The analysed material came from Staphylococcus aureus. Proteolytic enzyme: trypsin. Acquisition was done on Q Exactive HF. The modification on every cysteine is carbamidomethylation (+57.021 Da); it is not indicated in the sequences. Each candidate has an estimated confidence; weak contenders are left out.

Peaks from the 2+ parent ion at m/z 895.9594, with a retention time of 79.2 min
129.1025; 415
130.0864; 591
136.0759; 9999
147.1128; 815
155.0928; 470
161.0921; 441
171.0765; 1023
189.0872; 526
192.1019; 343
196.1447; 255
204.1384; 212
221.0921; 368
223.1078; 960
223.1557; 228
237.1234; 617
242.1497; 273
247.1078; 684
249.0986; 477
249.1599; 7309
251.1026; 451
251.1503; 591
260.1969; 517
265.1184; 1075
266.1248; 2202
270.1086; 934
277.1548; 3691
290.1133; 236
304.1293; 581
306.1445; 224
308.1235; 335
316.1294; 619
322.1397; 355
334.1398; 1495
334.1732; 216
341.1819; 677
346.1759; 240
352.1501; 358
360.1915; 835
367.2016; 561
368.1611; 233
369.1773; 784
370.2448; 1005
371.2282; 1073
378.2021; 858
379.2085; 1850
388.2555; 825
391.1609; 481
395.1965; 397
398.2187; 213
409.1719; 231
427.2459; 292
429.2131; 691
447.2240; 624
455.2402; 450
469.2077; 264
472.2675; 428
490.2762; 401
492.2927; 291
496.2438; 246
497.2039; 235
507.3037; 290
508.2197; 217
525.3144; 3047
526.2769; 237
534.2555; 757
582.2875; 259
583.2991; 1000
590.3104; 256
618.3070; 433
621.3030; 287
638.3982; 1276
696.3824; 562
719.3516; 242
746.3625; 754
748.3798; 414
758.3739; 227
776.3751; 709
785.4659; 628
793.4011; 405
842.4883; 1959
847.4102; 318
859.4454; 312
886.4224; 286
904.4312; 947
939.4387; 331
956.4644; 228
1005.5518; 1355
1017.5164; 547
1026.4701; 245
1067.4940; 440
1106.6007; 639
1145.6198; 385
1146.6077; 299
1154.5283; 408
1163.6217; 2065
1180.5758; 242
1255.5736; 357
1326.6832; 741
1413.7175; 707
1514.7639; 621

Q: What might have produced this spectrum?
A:
* LYTSYGTYGFLHQIK 0.99

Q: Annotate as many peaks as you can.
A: y1 147.11; y2 260.20; y3 388.26; y4 525.31; y5 638.40; y6 785.47; y7 842.49; y8 1005.55; y9 1106.60; y10 1163.62; y11 1326.68; y12 1413.72; y13 1514.76; b2 277.15; b3 378.20; y1-18 129.10; y1-17 130.09; y3-18 370.24; y3-17 371.23; y4-18 507.30; y10-18 1145.62; b3-18 360.19; b4-18 447.22; a2 249.16; int. TS-28 161.09; int. TS-18 171.08; int. TS 189.09; int. YG 221.09; int. SY-28 223.11; int. LH-28 223.16; int. YT-28 237.12; int. QI 242.15; int. YT-18 247.11; int. SY 251.10; int. LH 251.15; int. YT 265.12; int. HQ 266.12; int. SYG-18 290.11; int. YGT-18 304.13; int. SYG 308.12; int. YGT 322.14; int. YTS-18 334.14; int. YTS 352.15; int. YGF 368.16; int. LHQ 379.21; int. FLH 398.22; int. TSYG 409.17; int. GFLH 455.24; int. TYGF 469.21; int. LHQI 492.29; int. FLHQ 526.28; imm Y 136.08

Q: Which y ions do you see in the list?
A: y1, y2, y3, y4, y5, y6, y7, y8, y9, y10, y11, y12 and y13.